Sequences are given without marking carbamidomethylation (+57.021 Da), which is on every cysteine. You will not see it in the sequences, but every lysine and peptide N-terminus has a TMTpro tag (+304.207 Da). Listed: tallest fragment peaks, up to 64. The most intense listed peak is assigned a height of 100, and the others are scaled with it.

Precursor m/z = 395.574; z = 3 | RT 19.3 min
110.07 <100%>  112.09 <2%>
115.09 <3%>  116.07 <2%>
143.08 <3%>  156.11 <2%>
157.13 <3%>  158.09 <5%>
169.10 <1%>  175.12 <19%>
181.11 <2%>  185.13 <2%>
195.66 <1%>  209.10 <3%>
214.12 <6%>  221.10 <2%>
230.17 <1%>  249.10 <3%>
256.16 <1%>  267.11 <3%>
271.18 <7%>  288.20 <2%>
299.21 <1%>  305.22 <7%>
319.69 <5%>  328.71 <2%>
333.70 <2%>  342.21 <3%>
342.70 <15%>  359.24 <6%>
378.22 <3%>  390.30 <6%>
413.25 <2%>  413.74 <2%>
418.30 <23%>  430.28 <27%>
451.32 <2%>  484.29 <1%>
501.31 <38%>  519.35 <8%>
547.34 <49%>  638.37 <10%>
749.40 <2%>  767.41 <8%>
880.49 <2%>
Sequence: LEHAAALR
Certainty: 0.99
Lower-ranked matches: none in contention
Formula: C46[13C]7H90N14[15N]2O14
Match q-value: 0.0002
Taxon: Homo sapiens
Measured neutral mass: 1183.700 Da
Order taken from the database: none
Labelled peaks: y1 = 175.12, y2 = 288.20, y3 = 359.24, y4 = 430.28, y5 = 501.31, y6 = 638.37, y6^2+ = 319.69, y7 = 767.41, b1 = 418.30, b2 = 547.34, b3^2+ = 342.70, b4^2+ = 378.22, b5^2+ = 413.74, y1-NH3 = 158.09, y2-NH3 = 271.18, y3-NH3 = 342.21, y4-NH3 = 413.25, y5-NH3 = 484.29, y7-H2O = 749.40, b3-H2O^2+ = 333.70, a1 = 390.30, a2 = 519.35, AA-CO internal = 115.09, AA internal = 143.08, AL-CO internal = 157.13, HA-CO internal = 181.11, AL internal = 185.13, HA internal = 209.10, AAA internal = 214.12, EH-H2O internal = 249.10, AAL internal = 256.16, EH internal = 267.11, immonium H = 110.07, immonium R-NH3 = 112.09, cleaved tag = 305.22

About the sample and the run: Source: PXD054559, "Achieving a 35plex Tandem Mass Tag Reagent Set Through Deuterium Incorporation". Organism of origin: Homo sapiens. Conditions of this sample: material: cells. Digestion: trypsin. Fragmented using HCD.